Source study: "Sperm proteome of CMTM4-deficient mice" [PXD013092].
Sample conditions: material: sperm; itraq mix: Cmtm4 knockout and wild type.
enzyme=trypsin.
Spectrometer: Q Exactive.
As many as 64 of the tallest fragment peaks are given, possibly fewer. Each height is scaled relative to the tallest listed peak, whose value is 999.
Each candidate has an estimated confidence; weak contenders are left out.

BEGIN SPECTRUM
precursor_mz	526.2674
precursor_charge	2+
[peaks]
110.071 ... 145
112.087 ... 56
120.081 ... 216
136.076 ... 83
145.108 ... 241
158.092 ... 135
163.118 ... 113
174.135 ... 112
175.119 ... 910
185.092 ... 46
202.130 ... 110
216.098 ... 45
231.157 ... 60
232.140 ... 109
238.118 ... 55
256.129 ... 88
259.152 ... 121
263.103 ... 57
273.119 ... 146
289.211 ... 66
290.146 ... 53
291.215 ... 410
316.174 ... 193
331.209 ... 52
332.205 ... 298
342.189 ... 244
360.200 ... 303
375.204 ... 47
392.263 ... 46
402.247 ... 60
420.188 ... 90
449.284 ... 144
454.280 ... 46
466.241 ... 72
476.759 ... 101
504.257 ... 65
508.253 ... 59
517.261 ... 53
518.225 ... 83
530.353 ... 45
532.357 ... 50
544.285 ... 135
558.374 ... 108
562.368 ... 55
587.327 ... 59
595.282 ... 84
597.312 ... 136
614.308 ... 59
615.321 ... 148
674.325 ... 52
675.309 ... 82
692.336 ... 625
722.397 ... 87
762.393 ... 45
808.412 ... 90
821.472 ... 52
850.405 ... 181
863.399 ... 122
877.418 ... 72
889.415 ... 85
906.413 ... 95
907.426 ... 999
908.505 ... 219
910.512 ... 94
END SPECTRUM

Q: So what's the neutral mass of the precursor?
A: 1050.520 Da; that is (m/z − 1.00728) times 2.

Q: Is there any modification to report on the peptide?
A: Yes, an iTRAQ 4-plex tag on the N-terminus.

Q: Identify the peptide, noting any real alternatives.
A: [+144.1021]-GGTPSAFDR
Match confidence: almost certain, 99%

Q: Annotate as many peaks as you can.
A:
* 112.087 = imm(R-NH3)
* 120.081 = imm(F)
* 145.108 = intact tag
* 158.092 = y1-NH3
* 174.135 = a1
* 175.119 = y1
* 185.092 = int PS
* 202.130 = b1
* 231.157 = a2
* 238.118 = int GTP-H2O
* 256.129 = int GTP
* 259.152 = b2
* 263.103 = int FD
* 273.119 = y2-NH3
* 290.146 = y2
* 332.205 = a3
* 342.189 = b3-H2O
* 360.200 = b3
* 420.188 = y3-NH3
* 508.253 = y4
* 517.261 = precursor-H2O++
* 518.225 = int PSAFD
* 544.285 = b5
* 587.327 = a6
* 595.282 = y5
* 597.312 = b6-H2O
* 615.321 = b6
* 674.325 = y6-H2O
* 675.309 = y6-NH3
* 692.336 = y6
* 762.393 = b7
* 850.405 = y8
* 877.418 = b8

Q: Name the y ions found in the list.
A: y1, y2, y4, y5, y6 and y8.

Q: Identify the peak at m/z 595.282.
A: For m/z 595.282, the assignment is y5: the last 5 residues (SAFDR), charge 1+.

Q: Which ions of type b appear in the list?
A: b1, b2, b3, b5, b6, b7 and b8.

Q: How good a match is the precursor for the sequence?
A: A theoretical m/z of 526.2681 puts the error at -1.3 ppm.